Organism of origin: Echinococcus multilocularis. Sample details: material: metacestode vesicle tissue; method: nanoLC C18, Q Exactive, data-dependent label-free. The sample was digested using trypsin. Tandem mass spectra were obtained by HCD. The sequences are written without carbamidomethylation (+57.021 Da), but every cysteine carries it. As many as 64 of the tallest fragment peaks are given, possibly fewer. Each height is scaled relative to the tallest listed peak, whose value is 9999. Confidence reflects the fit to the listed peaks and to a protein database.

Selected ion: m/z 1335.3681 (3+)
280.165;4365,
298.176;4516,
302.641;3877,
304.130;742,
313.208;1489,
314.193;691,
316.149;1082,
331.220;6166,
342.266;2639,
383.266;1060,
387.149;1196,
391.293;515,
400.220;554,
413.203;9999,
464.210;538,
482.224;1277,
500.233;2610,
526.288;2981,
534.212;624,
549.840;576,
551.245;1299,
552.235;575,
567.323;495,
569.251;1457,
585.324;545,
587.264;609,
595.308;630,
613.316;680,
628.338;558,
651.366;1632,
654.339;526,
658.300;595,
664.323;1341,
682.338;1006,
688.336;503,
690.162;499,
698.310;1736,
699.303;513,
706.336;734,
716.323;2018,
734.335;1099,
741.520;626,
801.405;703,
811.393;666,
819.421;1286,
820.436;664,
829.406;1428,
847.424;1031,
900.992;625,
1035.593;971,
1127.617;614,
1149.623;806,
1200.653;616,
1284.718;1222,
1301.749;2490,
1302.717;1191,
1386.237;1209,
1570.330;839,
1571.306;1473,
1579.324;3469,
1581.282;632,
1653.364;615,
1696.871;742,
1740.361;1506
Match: IPSLDSSFPSSDSALTTVEGVITGIIDKLEFLQPDRR (probable)
PTMs: none
Explained intensity: 60%
Backbone bonds with an ion: 9 of 36
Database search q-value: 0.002
Protein: Zinc finger protein ZPR1 (EmuJ_001174200, A0A068XU65)
Protein positions: 106-142
Species: Echinococcus multilocularis
Assigned peaks: b3-H2O (280.165) | b3 (298.176) | y2-H2O (313.208) | y2-NH3 (314.193) | internal-SLD (316.149) | y2 (331.220) | internal-PSSD (387.149) | internal-PSLD (413.203) | internal-PSLDS (500.233) | b5 (526.288) | a6 (585.324) | internal-PSLDSS (587.264) | b6-H2O (595.308) | b6 (613.316) | y10^2+ (651.366) | y5-NH3 (654.339) | b7-H2O (682.338) | a8 (819.421) | b8-H2O (829.406) | b8 (847.424) | y15^2+ (900.992) | y18^2+ (1035.593) | y20^2+ (1149.623) | y10-NH3 (1284.718) | y10 (1301.749) | y29-H2O^2+ (1570.330) | y29^2+ (1579.324)